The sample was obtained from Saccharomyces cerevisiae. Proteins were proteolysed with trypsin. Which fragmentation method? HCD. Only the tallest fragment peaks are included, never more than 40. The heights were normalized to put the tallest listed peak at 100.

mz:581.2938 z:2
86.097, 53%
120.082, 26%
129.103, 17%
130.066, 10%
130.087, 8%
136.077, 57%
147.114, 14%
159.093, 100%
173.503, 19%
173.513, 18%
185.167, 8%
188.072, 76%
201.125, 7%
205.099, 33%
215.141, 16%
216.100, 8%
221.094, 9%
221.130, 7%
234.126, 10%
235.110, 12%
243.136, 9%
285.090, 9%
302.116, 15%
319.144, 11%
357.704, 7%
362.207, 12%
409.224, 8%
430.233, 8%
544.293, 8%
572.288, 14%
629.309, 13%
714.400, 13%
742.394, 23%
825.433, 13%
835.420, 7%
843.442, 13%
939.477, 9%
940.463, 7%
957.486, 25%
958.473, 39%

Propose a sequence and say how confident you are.
YGITHGLTNW
Probability correct: 0.99

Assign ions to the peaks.
immonium L/I: 86.097
immonium Y: 136.077
immonium W: 159.093
y1+: 205.099
IT internal: 215.141
TN internal: 216.100
b2+: 221.094
y2-NH3+: 302.116
y2+: 319.144
GITH internal: 409.224
a5+: 544.293
b5+: 572.288
b6+: 629.309
a7+: 714.400
b7+: 742.394
b8-H2O+: 825.433
b8+: 843.442
b9-H2O+: 939.477
b9-NH3+: 940.463
b9+: 957.486

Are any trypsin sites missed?
Missed cleavages: none.

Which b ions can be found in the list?
b2, b5, b6, b7, b8 and b9.